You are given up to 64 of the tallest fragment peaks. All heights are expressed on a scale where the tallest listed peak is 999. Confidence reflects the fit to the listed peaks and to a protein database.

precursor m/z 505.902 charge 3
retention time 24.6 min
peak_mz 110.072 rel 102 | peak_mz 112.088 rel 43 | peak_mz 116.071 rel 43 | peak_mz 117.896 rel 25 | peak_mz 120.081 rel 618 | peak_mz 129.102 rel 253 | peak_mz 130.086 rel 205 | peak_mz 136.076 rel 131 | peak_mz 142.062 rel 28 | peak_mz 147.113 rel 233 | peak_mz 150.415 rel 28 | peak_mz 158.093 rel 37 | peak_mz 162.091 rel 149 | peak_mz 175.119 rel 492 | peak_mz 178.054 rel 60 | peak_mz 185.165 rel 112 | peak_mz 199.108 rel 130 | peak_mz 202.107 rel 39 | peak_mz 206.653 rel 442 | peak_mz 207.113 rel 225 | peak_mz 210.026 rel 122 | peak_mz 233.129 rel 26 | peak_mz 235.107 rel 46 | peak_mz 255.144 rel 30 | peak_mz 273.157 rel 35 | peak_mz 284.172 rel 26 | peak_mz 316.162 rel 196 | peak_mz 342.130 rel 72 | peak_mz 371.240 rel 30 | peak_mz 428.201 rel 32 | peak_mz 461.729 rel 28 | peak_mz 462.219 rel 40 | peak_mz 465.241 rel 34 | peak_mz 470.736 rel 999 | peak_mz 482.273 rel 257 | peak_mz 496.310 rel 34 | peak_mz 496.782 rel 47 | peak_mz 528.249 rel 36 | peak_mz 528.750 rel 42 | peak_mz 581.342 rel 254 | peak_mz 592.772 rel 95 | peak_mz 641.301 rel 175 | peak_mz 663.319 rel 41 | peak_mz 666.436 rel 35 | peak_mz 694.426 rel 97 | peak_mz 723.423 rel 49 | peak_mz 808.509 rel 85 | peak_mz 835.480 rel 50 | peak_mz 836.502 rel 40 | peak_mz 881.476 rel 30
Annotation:
ion	m/z
imm. R-17	112.088
imm. F	120.081
imm. Y	136.076
y(1)-17	158.093
y(1)	175.119
a(2)	207.113
b(2)	235.107
internal-PED	342.130
y(7)-18^2	461.729
y(7)-17^2	462.219
y(7)^2	470.736
y(8)^2	528.249
y(8)^2 iso1	528.750
y(9)^2	592.772
y(10)^2	641.301
y(5)-17	663.319
Putative IDs:
- FSPEDPYGEYRR 90%
Formula: C68H94N18O22; Calculated monoisotopic mass: 1514.6790 Da; Intensity explained: 48%; Cleavages seen: 5 of 11; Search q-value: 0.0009; Source protein: Ribosome biogenesis protein Nop10 (nop10, Q8U1R4); Organism: Pyrococcus furiosus

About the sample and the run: Sample organism: Pyrococcus furiosus. Structure-function study of archaeal RNA polymerase and Spt4/5 in Pyrococcus furiosus. Affinity purification-mass spectrometry compared His-tagged RNA polymerase (rpoD-tagged strain) pulldowns with a His-tag-only control strain to identify interacting proteins, four replicates each. Recorded for this sample: material: His-tag affinity eluate from cell lysate; genotype: His-tagged rpoD (RNA polymerase subunit D); treatment: pulldown bait: His-tagged RNA polymerase; time: 12 hours growth; medium: half-strength SME with yeast extract, peptone, pyruvate; setting: 95 °C, anaerobic. The enzyme used for digestion was trypsin. For these measurements the instrument was Q Exactive HF.